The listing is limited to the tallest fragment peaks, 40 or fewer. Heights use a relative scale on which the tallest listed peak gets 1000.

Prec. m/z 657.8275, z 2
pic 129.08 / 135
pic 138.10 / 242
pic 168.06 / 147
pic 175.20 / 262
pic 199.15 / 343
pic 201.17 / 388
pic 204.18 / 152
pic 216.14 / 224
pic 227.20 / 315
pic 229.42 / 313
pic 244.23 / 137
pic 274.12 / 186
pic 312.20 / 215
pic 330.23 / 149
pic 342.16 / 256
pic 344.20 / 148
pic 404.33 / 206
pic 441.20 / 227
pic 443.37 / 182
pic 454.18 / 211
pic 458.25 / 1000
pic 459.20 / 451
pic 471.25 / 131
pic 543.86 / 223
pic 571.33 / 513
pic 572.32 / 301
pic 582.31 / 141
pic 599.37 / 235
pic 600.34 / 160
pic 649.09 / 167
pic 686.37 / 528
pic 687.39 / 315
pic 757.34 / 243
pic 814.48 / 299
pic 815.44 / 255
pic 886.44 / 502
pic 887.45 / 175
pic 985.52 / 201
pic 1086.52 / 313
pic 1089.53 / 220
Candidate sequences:
#1 EVTVECHIAGTR (0.99)
Precursor error: +0.5 ppm; Backbone bonds with an ion: 6 of 11
Peak assignments:
y1	175.20
a2	201.17
b2	229.42
b3-H2O	312.20
b3	330.23
y4	404.33
y10^2	543.86
precursor-H2O^2	649.09
y7	757.34
y8	886.44
y8 M+1	887.45
y9	985.52
y10	1086.52

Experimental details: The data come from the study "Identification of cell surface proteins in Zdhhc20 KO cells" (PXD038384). The biological material was derived from Mus musculus. The sample: material: pancreatic cancer cells; genotype: wild type (parental); extract: cell surface biotinylation enrichment. Protease used: trypsin. Spectra were recorded on Orbitrap Fusion Lumos using HCD fragmentation. Low-resolution MS/MS; allow 0.5 m/z on fragment masses.